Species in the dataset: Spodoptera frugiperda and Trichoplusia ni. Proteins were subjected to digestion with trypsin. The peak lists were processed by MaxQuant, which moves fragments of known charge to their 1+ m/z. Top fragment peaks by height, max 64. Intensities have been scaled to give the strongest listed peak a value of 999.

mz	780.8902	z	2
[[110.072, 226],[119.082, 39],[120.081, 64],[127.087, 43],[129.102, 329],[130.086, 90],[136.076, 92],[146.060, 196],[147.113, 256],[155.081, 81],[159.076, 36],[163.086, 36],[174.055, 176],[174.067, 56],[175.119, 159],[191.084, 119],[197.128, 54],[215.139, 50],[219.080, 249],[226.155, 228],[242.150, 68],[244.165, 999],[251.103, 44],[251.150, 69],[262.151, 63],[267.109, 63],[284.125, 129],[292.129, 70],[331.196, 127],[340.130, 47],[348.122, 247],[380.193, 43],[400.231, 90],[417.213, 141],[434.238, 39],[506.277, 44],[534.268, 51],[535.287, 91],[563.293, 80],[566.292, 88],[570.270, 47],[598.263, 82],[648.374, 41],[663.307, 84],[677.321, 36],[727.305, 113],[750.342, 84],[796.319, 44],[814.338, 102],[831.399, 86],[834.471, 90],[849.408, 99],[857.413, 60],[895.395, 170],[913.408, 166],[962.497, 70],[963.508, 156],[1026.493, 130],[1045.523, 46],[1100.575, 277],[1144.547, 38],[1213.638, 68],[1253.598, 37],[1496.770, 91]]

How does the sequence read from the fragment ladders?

The neutral mass of the precursor (m/z 780.8902, 2+) is 1559.766 Da.

Stepping through the y ions from the C-terminus, beginning from water plus a proton (19.018):
y1 147.113: +128.095 = K
y2 244.165: +97.052 = P
y3 434.238: +190.073 = W(+3.99)
y4 535.287: +101.049 = T
y5 648.374: +113.087 = L/I
y? 834.471: +186.097 = a gap that fits W, or S + V (order open)
y? 963.508: +129.037 = E
y? 1100.575: +137.067 = H
From: last y ion; to: whole peptide (MH+); difference: 460.20 = a gap that this step does not resolve

With a proton (1.007) as the starting point, the b ladder from the N-terminus reads:
b2 219.080: +218.073 = a gap that fits A + M(+15.99), or M + S (order open)
b3 348.122: +129.042 = E
b5 598.263: +250.141 = a gap that fits H + L/I (order open)
b6 727.305: +129.042 = E
b7 814.338: +87.033 = S
b8 913.408: +99.070 = V
b9 1026.493: +113.085 = L/I

Between the cleavages of b 348.122 and y 1100.575, by the precursor mass: 113.08 = L/I

Result: <218.073>ELHESVLTW[Trp->Kynurenin]PK, incomplete where a mass is shown. Any L could be I.

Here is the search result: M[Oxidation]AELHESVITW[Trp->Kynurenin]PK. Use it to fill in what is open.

- M[Oxidation]A: calculated 218.073, observed 218.073
Calculated mass 1559.765 Da; observed 1559.766 Da.

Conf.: 90%
Explained peaks:
147.113  y1+
244.165  y2+
434.238  y3+
535.287  y4+
648.374  y5+
834.471  y7+
963.508  y8+
1100.575  y9+
219.080  b2+
348.122  b3+
598.263  b5+
727.305  b6+
814.338  b7+
913.408  b8+
1026.493  b9+
129.102  y1-H2O+
130.086  y1-NH3+
226.155  y2-H2O+
417.213  y3-NH3+
155.081  b2-CH4SO+
284.125  b3-CH4SO+
534.268  b5-CH4SO+
663.307  b6-CH4SO+
750.342  b7-CH4SO+
849.408  b8-CH4SO+
895.395  b8-H2O+
962.497  b9-CH4SO+
191.084  a2+
570.270  a5+
197.128  internal IT-H2O
215.139  internal IT
251.150  internal LH
267.109  internal HE
292.129  internal TW[Trp->Kynurenin]
380.193  internal ELH
110.072  H immonium